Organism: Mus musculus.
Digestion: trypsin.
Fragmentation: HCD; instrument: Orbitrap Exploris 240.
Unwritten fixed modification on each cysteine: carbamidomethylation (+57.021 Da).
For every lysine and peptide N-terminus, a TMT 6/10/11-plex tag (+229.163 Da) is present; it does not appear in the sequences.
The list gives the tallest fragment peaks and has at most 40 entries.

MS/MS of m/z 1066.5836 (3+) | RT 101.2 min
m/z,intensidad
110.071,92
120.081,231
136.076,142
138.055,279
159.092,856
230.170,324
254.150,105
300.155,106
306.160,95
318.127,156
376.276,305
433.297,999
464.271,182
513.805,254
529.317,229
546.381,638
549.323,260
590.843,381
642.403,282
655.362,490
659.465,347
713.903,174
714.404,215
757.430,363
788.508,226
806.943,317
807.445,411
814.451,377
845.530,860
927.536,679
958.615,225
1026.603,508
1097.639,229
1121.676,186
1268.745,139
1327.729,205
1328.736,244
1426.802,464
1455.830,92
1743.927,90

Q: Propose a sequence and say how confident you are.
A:
1. EAVLN(+0.98)GLVATEVWMWFYIGEIIGK (0.99)

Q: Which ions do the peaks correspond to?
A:
- 120.081: imm. F
- 136.076: imm. Y
- 159.092: imm. W
- 230.170: cleaved tag
- 300.155: int. IGE
- 318.127: int. WM
- 376.276: y1
- 433.297: y2
- 529.317: b3
- 546.381: y3
- 642.403: b4
- 659.465: y4
- 757.430: b5
- 788.508: y5
- 814.451: b6
- 845.530: y6
- 927.536: b7
- 958.615: y7
- 1026.603: b8
- 1097.639: b9
- 1121.676: y8
- 1268.745: y9
- 1327.729: b11
- 1328.736: b11 13C
- 1426.802: b12
- 1743.927: b14

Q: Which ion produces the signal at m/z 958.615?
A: For m/z 958.615, the assignment is y7: the last 7 residues (IGEIIGK), charge 1+.